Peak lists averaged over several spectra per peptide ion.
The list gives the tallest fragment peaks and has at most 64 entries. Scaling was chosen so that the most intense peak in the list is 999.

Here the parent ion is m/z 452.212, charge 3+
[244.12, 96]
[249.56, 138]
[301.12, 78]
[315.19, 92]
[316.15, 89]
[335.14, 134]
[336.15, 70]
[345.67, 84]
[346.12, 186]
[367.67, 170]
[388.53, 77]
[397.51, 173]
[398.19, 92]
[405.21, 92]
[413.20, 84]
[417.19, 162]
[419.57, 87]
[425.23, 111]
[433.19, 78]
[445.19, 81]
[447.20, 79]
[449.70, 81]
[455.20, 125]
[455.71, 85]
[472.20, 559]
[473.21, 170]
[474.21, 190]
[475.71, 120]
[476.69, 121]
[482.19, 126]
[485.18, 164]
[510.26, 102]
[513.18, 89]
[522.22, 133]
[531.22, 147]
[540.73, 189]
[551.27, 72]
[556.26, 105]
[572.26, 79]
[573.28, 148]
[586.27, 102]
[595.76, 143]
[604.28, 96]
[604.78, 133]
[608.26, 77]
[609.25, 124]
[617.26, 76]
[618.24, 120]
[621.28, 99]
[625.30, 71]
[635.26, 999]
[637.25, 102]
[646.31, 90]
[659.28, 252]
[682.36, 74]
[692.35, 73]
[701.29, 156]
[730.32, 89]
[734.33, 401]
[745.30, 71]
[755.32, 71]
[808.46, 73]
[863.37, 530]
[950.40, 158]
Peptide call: FKESEVYHC[Carbamidomethyl]R
Posterior probability: 99%
Not ruled out: none found
Chemical formula: C59H87N17O18S; Calculated mass: 1353.6136 Da
Peak assignments:
| m/z | ion |
|---|---|
| 335.14 | y(2) |
| 472.20 | y(3) |
| 635.26 | y(4) |
| 734.33 | y(5) |
| 367.67 | y(5)^2 |
| 863.37 | y(6) |
| 950.40 | y(7) |
| 475.71 | y(7)^2 |
| 604.28 | y(9)^2 |
| 405.21 | b(3) |
| 621.28 | b(5) |
| 617.26 | y(4)-H2O |
| 618.24 | y(4)-NH3 |
| 531.22 | y(8)-H2O^2 |
| 595.76 | y(9)-NH3^2 |
| 301.12 | internal-YH |
| 316.15 | internal-SEV |
| 346.12 | internal-ESE |
| 445.19 | internal-ESEV |
| 474.21 | internal-KESE |
| 336.15 | y(2) isotope |
| 473.21 | y(3) isotope |
| 604.78 | y(9)^2 isotope |

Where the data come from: Taxon: Zea mays. Fragmentation: CID.